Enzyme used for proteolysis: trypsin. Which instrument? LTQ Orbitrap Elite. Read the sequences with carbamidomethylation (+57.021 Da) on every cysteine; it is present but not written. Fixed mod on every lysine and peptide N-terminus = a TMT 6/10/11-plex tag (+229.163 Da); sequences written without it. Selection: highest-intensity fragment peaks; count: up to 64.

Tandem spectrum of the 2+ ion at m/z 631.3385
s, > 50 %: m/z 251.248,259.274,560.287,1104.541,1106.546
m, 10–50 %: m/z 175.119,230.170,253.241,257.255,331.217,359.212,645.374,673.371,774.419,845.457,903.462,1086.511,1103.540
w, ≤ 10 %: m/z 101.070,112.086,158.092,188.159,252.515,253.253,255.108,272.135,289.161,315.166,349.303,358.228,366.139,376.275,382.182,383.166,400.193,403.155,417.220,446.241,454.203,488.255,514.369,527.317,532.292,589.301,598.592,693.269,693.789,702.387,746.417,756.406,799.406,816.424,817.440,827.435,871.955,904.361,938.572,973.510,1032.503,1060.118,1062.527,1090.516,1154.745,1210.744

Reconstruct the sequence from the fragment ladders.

Precursor at m/z 631.3385 and 2+, hence neutral mass 1260.662 Da.

From the C-terminus, the y series, with water plus one proton (19.018) as its origin:
y1 175.119: +156.101 = R
y2 289.161: +114.042 = N
y3 417.220: +128.059 = Q
y4 488.255: +71.035 = A
y5 589.301: +101.046 = T
y6 702.387: +113.086 = L/I
y7 816.424: +114.037 = N
y8 903.462: +87.038 = S
Delta (MH+ - last y): 358.21 = E with the terminal +229.16

b ladder, starting at 1.007 for a proton, read from the N-terminus:
b1 359.212: +358.205 = E with the terminal +229.16
b2 446.241: +87.029 = S
b3 560.287: +114.046 = N
b4 673.371: +113.084 = L/I
b5 774.419: +101.048 = T
b6 845.457: +71.038 = A
b7 973.510: +128.053 = Q
Difference between MH+ less water and the last b ion: 270.15 = possibly N + R

The peptide ESNITAQNR is the match, with a theoretical mass of 1260.663 Da. The steps do not tell L from I, so the letters chosen there are not shown by the ladders.

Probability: 99%
Fragment assignments: {"560.29": "b3", "903.46": "y8", "230.17": "whole tag", "774.42": "b5", "673.37": "b4", "175.12": "y1", "645.37": "a4", "845.46": "b6", "359.21": "b1", "331.22": "a1", "488.26": "y4", "272.14": "y2-NH3", "589.30": "y5", "532.29": "a3", "756.41": "b5-H2O", "973.51": "b7", "289.16": "y2", "816.42": "y7", "158.09": "y1-NH3", "702.39": "y6", "799.41": "y7-NH3", "112.09": "immonium R-NH3", "101.07": "immonium Q", "417.22": "y3", "446.24": "b2", "400.19": "y3-NH3", "315.17": "int. SNI"}